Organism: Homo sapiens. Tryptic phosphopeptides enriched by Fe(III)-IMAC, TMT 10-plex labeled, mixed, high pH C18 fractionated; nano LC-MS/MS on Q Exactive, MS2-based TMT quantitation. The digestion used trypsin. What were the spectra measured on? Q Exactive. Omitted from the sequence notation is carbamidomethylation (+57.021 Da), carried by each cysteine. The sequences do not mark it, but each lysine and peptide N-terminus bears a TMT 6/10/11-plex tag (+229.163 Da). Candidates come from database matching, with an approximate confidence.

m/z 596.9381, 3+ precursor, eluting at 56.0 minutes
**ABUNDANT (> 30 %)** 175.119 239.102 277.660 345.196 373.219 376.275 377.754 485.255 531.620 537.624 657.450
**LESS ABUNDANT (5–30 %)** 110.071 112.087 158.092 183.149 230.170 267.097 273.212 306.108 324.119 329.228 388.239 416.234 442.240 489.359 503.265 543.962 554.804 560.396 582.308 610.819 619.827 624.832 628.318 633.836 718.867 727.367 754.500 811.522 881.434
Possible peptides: {"DAS(+79.97)PINRWS(+79.97)PTR": "95%"}
Chemical formula: C68[13C]4H116N21[15N]O27P2; Monoisotopic mass: 1787.7960 Da; Matched intensity: 38%; Bonds covered: 4 of 11; Taxon: Homo sapiens
Peak identities:
112.087 R-NH3 immonium
158.092 y(1)-NH3
175.119 y(1)
230.170 intact tag
345.196 b(1)
373.219 y(3)
388.239 a(2)
416.234 b(2)
442.240 y(4)-H3PO4
485.255 b(3)-H3PO4
554.804 y(9)-H3PO4²⁺
582.308 b(4)-H3PO4
628.318 y(5)-H3PO4